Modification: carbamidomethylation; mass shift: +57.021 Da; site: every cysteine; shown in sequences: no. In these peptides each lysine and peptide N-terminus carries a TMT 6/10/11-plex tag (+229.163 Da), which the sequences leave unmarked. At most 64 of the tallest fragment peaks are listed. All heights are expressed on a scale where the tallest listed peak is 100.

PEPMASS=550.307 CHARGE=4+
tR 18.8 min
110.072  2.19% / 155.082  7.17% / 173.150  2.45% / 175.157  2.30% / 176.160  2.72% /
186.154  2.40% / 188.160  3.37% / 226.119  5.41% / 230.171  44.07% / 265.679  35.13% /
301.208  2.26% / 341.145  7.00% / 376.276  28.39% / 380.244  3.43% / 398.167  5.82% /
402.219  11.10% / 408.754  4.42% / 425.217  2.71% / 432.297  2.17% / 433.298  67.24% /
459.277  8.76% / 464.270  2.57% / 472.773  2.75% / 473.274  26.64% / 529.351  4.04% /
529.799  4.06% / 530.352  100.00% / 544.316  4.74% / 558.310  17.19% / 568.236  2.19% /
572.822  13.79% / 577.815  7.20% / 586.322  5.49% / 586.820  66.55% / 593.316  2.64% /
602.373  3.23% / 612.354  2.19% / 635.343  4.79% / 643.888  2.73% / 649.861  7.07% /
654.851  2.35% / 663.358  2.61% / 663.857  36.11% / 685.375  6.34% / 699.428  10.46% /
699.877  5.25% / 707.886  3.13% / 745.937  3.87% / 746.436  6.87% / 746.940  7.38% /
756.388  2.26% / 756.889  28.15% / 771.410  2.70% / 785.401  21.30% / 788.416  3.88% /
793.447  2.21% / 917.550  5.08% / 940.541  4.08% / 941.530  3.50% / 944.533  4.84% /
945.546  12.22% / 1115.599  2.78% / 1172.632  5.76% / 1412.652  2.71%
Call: GDKGEP(+15.99)GGPGADGVPGK
Match confidence: very likely
Modifications: oxidation on P6
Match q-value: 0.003
Precursor neutral mass: 2197.199 Da
Order not fixed by the main ion series: G1-D2, A11-D12
Peak assignments: internal GP 155.082; internal PGA 226.119; intact tag 230.171; y3²⁺ 265.679; internal PGAD 341.145; y1 376.276; b3²⁺ 380.244; internal PGADG 398.167; b2 402.219; b4²⁺ 408.754; y2 433.298; b5-H2O²⁺ 464.270; b5²⁺ 473.274; b6²⁺ 529.799; y3 530.352; b7²⁺ 558.310; b8-H2O²⁺ 577.815; b8²⁺ 586.820; b9²⁺ 635.343; b10-H2O²⁺ 654.851; b10²⁺ 663.857; b12²⁺ 756.889; b13²⁺ 785.401; a5 917.550; b5 945.546; b8 1172.632

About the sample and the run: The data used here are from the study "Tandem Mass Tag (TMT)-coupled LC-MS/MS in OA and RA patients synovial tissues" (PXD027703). Derived from Homo sapiens. Sample conditions: run type: fraction series; material: synovial tissue; mixed groups: rheumatoid arthritis pools and osteoarthritis pools; extract: high pH reversed-phase peptide fraction. Proteins were subjected to digestion with trypsin. How were the spectra acquired? On Q Exactive, using HCD.